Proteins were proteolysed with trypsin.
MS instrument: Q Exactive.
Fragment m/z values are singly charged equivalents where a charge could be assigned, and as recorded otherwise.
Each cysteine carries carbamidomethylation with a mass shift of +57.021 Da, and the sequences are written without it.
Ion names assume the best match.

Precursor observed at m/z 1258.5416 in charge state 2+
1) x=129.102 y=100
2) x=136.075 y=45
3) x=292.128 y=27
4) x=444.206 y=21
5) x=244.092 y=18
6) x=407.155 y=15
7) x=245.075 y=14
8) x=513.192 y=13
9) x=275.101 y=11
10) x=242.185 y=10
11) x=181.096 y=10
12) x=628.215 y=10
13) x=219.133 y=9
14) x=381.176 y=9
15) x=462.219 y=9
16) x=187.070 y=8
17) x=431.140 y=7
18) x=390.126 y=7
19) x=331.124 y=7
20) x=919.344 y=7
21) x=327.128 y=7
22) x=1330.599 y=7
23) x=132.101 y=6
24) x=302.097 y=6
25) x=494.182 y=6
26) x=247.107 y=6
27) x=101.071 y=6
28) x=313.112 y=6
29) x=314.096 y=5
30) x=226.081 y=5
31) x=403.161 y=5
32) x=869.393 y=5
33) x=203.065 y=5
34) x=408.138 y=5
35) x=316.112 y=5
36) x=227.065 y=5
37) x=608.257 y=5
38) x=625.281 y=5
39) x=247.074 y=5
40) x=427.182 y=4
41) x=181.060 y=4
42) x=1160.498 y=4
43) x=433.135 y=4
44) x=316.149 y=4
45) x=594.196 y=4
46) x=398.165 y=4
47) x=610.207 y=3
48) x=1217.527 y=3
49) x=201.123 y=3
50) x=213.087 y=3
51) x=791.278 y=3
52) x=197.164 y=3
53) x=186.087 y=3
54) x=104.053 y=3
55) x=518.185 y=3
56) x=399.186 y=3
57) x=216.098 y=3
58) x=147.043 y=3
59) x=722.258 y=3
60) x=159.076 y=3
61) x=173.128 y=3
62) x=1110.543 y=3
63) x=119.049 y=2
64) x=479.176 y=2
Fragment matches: 101.071 immonium Q, 104.053 immonium M, 132.101 y1, 136.075 immonium Y, 201.123 y2-H2O, 219.133 y2, 242.185 b2, 302.097 ADD internal, 313.112 QDS-H2O internal, 316.112 ADE internal, 316.149 y3-H2O, 327.128 PDN internal, 331.124 QDS internal, 390.126 DEY-H2O internal, 398.165 PDNA internal, 407.155 DYQ internal, 408.138 DEY internal, 431.140 DADE internal, 433.135 MDAD internal, 444.206 y4-H2O, 462.219 y4, 479.176 ADEY internal, 494.182 YQDS internal, 513.192 PDNAD internal, 608.257 y5-NH3, 625.281 y5, 628.215 PDNADD internal, 869.393 b8, 1217.527 b11
Sequences that fit:
1. IKPDNADDYQGLMDADEYQDSI, 90%
Precursor mass error: -0.4 ppm
Explained intensity: 44%
Bond coverage: 7 of 21
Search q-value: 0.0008
Observed mass: 2515.069 Da
Residues whose order the peaks leave open: I1-K2, P3-D8, Y9-G11, L12-E17, Q19-D20